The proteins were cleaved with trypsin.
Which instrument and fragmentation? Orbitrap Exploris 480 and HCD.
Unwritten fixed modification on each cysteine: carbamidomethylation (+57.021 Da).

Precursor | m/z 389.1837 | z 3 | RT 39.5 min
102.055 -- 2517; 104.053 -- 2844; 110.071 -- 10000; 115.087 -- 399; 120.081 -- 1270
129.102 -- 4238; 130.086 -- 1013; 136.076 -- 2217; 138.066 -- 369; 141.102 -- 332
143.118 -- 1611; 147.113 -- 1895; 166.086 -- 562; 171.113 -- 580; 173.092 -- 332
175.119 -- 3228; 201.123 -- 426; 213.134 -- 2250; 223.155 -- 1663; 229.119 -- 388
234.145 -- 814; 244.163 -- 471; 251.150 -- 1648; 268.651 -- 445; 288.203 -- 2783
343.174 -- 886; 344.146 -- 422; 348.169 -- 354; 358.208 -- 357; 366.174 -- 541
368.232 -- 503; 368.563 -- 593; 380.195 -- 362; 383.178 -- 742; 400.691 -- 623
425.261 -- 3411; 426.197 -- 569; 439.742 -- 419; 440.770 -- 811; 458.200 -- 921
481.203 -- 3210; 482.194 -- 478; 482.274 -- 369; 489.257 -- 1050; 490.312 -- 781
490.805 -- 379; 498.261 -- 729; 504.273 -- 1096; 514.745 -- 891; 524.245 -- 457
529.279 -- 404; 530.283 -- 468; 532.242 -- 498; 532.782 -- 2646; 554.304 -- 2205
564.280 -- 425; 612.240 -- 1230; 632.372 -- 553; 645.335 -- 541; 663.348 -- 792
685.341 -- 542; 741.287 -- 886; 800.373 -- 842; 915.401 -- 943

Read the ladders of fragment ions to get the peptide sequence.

Taking the precursor at m/z 389.1837 with its charge of 3+, we get a neutral mass of 1164.529 Da.

The y series goes from the C-terminus, and its starting value is water plus a proton (19.018):
y1 175.119: +156.101 = R
y2 288.203: +113.084 = L/I
y3 425.261: +137.058 = H
y4 554.304: +129.043 = E
y5 685.341: +131.037 = M
y6 800.373: +115.032 = D
y7 915.401: +115.028 = D
What remains between the final y ion and the whole peptide (MH+)? 250.14 = possibly H + L/I

The b series goes from the N-terminus, and its starting value is a proton (1.007):
b2 251.150: +250.143 = possibly H + L/I
b3 366.174: +115.024 = D
b4 481.203: +115.029 = D
b5 612.240: +131.037 = M
b6 741.287: +129.047 = E
Last b ion to MH+ minus water: 406.24 = a gap that this step does not resolve

Partial sequence: <gap 250.143>DDMEHLR. Any L could be I.

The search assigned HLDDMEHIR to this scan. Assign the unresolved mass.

Gap 250.143 -> HL (250.143)
Total: 1164.535 Da calculated, 1164.529 Da from the precursor.

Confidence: near certain
Identified fragments: 175.119 is y(1), 288.203 is y(2), 425.261 is y(3), 213.134 is y(3)++, 554.304 is y(4), 685.341 is y(5), 343.174 is y(5)++, 800.373 is y(6), 400.691 is y(6)++, 915.401 is y(7), 458.200 is y(7)++, 514.745 is y(8)++, 251.150 is b(2), 366.174 is b(3), 481.203 is b(4), 612.240 is b(5), 741.287 is b(6), 268.651 is y(4)-H2O++, 348.169 is b(3)-H2O, 223.155 is a(2), 383.178 is parent-H2O+++, 201.123 is LD-CO internal, 229.119 is LD internal, 344.146 is LDD internal, 380.195 is EHI internal, 102.055 is Imm-E, 104.053 is Imm-M, 110.071 is Imm-H